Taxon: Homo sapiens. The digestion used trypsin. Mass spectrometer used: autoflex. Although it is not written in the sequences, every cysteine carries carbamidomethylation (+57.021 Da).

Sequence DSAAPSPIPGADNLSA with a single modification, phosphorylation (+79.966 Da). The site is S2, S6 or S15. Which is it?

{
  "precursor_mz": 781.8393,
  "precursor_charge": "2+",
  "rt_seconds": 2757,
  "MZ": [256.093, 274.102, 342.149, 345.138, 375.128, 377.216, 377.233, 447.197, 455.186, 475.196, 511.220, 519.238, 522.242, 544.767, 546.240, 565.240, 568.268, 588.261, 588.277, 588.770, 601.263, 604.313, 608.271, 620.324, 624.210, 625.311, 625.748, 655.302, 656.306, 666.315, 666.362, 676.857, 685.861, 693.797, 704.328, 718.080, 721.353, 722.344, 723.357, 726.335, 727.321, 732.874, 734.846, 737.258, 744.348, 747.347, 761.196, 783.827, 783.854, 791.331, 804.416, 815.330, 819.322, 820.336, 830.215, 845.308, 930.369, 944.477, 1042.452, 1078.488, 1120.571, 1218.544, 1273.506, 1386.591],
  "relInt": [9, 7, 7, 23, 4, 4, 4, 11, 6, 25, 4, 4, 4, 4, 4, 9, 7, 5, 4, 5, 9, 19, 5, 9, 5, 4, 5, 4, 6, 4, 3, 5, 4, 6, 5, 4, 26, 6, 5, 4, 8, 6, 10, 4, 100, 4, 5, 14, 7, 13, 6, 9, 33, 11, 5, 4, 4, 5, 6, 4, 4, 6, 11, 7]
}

Result: site S6, DSAAPS[+79.9663]PIPGADNLSA. The fragment evidence, b3 at 274.102, b4 at 345.138 and y12 at 1218.544, agrees with S6 but not with S2. S6 accounts for y8 at 744.348, b8 at 819.322 and b13 at 1273.506, which S15 cannot do.

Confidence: almost certain
Interpreted peaks: 256.09: b3-H2O; 274.10: b3; 345.14: b4; 455.19: int. PGADN; 475.20: int. PS[+79.9663]PI; 511.22: b6-H3PO4; 519.24: y5; 568.27: int. PGADNL; 608.27: b7-H3PO4; 721.35: b8-H3PO4; 726.34: y8-H2O; 727.32: y8-NH3; 744.35: y8; 791.33: a8; 819.32: b8; 1120.57: y12-H3PO4; 1218.54: y12; 1273.51: b13; 1386.59: b14